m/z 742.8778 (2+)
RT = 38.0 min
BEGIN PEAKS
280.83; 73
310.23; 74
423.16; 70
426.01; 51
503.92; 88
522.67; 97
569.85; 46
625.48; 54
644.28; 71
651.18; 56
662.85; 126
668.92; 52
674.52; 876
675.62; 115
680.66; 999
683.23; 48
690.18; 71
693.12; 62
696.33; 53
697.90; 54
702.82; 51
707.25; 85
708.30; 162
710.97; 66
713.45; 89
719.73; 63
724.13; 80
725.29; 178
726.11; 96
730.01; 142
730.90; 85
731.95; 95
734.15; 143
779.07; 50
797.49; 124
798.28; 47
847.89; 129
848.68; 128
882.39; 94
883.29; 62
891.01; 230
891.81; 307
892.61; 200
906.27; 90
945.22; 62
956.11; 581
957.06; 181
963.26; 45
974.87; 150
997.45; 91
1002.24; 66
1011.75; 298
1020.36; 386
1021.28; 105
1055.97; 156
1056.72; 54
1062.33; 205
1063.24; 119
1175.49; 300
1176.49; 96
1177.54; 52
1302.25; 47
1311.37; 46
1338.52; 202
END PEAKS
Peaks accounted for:
- 310.23: y(2) +YK
- 423.16: y(3) +L
- 696.33: y(6) +SSV
- 963.26: b(8)
- 1062.33: b(9) +V
- 1175.49: b(10) +L
- 1338.52: b(11) +Y
- 1311.37: y(11)-NH3
- 945.22: b(8)-H2O
- 1063.24: b(9) M+1
- 1176.49: b(10) M+1
Best match: RNQENFSSVLYK
Estimated confidence: 90%
Modified residues: none | Mass error: -0.6 ppm | Explained intensity: 14% | Bond coverage: 5 of 11

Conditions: Proteins were cut into peptides with trypsin. Dissociation method: CID. Fragment m/z values are accurate only to about 0.5.